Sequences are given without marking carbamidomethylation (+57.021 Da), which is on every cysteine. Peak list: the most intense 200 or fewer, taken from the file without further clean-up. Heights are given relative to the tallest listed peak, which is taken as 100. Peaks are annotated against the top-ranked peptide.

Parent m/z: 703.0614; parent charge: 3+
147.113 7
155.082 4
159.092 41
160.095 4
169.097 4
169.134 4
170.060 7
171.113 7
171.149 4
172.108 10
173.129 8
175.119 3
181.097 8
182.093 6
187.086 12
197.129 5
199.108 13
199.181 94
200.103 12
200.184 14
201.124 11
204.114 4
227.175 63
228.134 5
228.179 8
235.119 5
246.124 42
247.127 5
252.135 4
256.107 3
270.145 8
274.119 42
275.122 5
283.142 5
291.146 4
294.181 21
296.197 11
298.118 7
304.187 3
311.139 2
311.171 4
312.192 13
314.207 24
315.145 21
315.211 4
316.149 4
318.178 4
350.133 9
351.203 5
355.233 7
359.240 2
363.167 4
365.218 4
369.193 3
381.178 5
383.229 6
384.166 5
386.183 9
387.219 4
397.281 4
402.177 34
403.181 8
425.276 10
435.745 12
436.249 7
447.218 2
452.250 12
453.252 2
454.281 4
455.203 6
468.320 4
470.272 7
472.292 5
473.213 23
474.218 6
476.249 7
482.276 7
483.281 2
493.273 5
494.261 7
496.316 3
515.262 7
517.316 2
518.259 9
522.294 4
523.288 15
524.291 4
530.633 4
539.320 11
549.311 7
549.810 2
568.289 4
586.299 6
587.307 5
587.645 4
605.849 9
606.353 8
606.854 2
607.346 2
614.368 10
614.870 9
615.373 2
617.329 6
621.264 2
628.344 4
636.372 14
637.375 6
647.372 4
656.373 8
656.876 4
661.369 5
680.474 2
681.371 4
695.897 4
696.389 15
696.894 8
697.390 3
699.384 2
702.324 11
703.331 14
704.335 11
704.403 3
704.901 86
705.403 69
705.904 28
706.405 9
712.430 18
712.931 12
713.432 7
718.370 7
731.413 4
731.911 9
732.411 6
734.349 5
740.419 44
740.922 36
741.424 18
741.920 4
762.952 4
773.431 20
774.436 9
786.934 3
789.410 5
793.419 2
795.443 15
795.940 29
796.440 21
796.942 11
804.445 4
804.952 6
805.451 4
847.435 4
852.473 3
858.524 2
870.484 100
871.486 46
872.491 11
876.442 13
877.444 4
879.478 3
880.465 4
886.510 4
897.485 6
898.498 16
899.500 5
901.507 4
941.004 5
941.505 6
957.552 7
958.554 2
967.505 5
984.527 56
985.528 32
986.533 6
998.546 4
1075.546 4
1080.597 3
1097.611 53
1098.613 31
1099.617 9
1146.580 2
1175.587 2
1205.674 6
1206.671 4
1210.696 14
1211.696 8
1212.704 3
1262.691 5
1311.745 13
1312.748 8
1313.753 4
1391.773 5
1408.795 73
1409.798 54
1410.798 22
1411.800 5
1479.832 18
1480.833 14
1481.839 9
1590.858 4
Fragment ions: 147.11 y1 +K, 294.18 y2 +F, 351.20 y3 +G, 452.25 y4 +T, 523.29 y5 +A, 636.37 y6 +L, 773.43 y7 +H, 387.22 y7^2+, 870.48 y8 +P, 435.75 y8^2+, 984.53 y9 +N, 1097.61 y10 +L, 549.31 y10^2+, 1210.70 y11 +I, 605.85 y11^2+, 1311.75 y12 +T, 656.37 y12^2+, 1408.80 y13 +P, 704.90 y13^2+, 1479.83 y14 +A, 740.42 y14^2+, 804.45 y15^2+ +Q, 941.00 y17^2+ +SW, 227.18 b2 +IL, 314.21 b3 +S, 628.34 b5 +WQ, 699.38 b6 +A, 897.49 b8 +PT, 852.47 y8-H2O, 967.51 y9-NH3, 647.37 y12-H2O^2+, 1391.77 y13-NH3, 695.90 y13-H2O^2+, 696.39 y13-NH3^2+, 731.41 y14-H2O^2+, 731.91 y14-NH3^2+, 1590.86 y15-NH3, 795.44 y15-H2O^2+, 795.94 y15-NH3^2+, 296.20 b3-H2O, 482.28 b4-H2O, 681.37 b6-H2O, 879.48 b8-H2O, 880.47 b8-NH3, 898.50 b17-H2O^2+, 199.18 a2, 169.10 internal-AP, 171.11 internal-PT-CO, 172.11 internal-QA-CO, 173.13 internal-LS-CO, 181.10 internal-PT-H2O, 199.11 internal-PT, 200.10 internal-QA, 201.12 internal-LS, 228.13 internal-LN, 235.12 internal-PH, 246.12 internal-SW-CO, 252.14 internal-APT-H2O, 256.11 internal-SW-H2O, 270.15 internal-APT, 274.12 internal-SW, 312.19 internal-PTI, 315.15 internal-WQ, 383.23 internal-APTI, 384.17 internal-SWQ-H2O, 386.18 internal-WQA, 402.18 internal-SWQ, 425.28 internal-PTIL, 473.21 internal-SWQA, 515.26 internal-LSWQ, 539.32 internal-PTILN, 159.09 Imm-W, 160.10 Imm-W 13C, 200.18 a2 13C, 228.18 b2 13C, 247.13 internal-SW-CO 13C, 275.12 internal-SW 13C, 315.21 b3 13C, 316.15 internal-WQ 13C, 403.18 internal-SWQ 13C, 436.25 y8^2+ 13C, 453.25 y4 13C, 474.22 internal-SWQA 13C, 483.28 b4-H2O 13C, 524.29 y5 13C, 549.81 y10^2+ 13C, 606.35 y11^2+ 13C, 606.85 y11^2+ 13C2, 637.38 y6 13C, 656.88 y12^2+ 13C, 696.89 y13-NH3^2+ 13C, 697.39 y13-NH3^2+ 13C2, 705.40 y13^2+ 13C, 705.90 y13^2+ 13C2, 706.41 y13^2+ 13C3, 732.41 y14-NH3^2+ 13C, 740.92 y14^2+ 13C, 741.42 y14^2+ 13C2, 741.92 y14^2+ 13C3, 774.44 y7 13C, 796.44 y15-NH3^2+ 13C, 796.94 y15-NH3^2+ 13C2, 804.95 y15^2+ 13C, 805.45 y15^2+ 13C2, 871.49 y8 13C, 872.49 y8 13C2, 941.51 y17^2+ 13C, 985.53 y9 13C, 986.53 y9 13C2, 1098.61 y10 13C, 1099.62 y10 13C2, 1211.70 y11 13C, 1212.70 y11 13C2, 1312.75 y12 13C, 1313.75 y12 13C2, 1409.80 y13 13C, 1410.80 y13 13C2, 1411.80 y13 13C3, 1480.83 y14 13C, 1481.84 y14 13C2
ID: ILSWQAPTILNPHLATGFK
Confidence: 0.99
Runners-up: nothing close
Molecular formula: C100H155N25O25; Theoretical neutral mass: 2106.1626 Da; Explained intensity: 82%; Cleavages seen: 17 of 18; Protein match: Extracellular solute-binding protein (slr1740, P73732); Position in protein: 49-67; Protein's organism: Synechocystis sp.; Observed mass: 2106.162 Da; Order taken from the database: none
Probable second peptide in the scan: GEYLSGSQLDALSATVAEGNK [z=3] - 318.18 y3, 350.13 b3, 447.22 y4, 518.26 y5, 617.33 y6, 718.37 y7, 789.41 y8, 876.44 y9, 1175.59 y12

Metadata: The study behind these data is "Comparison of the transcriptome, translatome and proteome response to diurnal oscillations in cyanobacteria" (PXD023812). The biological source of the sample is Synechocystis sp. PCC 6803 substr. GT-I. Recorded for this sample: strain: PCC 6803 substrain GT-I; material: cells; medium: BG-11; setting: turbidostat photobioreactor, artificial day-night light regime, 7% CO2. Proteolysis: trypsin. Spectra from Q Exactive HF, fragmentation method HCD.